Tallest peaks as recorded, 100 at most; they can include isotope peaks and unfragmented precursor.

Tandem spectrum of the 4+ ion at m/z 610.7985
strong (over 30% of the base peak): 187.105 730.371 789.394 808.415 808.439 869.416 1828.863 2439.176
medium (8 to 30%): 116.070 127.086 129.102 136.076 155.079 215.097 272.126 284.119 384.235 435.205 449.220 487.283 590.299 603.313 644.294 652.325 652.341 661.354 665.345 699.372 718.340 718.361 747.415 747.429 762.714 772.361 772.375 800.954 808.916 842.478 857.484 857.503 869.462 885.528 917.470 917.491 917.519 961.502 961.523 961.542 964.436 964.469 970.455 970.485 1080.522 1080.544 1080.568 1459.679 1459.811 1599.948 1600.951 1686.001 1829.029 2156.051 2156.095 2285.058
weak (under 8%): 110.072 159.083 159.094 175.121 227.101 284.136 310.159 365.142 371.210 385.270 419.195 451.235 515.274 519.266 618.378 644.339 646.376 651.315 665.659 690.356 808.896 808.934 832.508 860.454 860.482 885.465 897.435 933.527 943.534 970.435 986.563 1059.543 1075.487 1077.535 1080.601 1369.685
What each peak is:
y7 789.394
y5 590.299
y16^3 665.345
y6 718.340
a2 127.086
y18^3 762.714
y8 917.470
b3 284.119
y11-H2O^2 652.341
y9 1080.544
b16^2 961.502
imm. Y 136.076
b2 155.079
y7-NH3 772.361
y2-H2O 272.126
y15^3 603.313
y11^2 661.354
y1 175.121
imm. W 159.094
y4 519.266
First choice: GPEYWDRNTQIYKAQAQTDR 99%
PTMs: none | Chemical formula: C106H158N32O35 | Theoretical neutral mass: 2439.1567 Da | Mass error: +3.3 ppm | Bond coverage: 12 of 19 | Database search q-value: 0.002 | Protein: HLA class I histocompatibility antigen, B alpha chain (HLA-B, P01889) | Residues: 80-99 | Species: Homo sapiens | Stretches of unproven order: G1-P2, D6-T9, Q10-I11, Q17-D19

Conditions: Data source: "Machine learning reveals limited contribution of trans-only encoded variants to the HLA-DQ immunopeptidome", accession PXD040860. Source species: Homo sapiens. The experiment did not involve protease digestion of the sample. The measurements were made on TripleTOF 5600.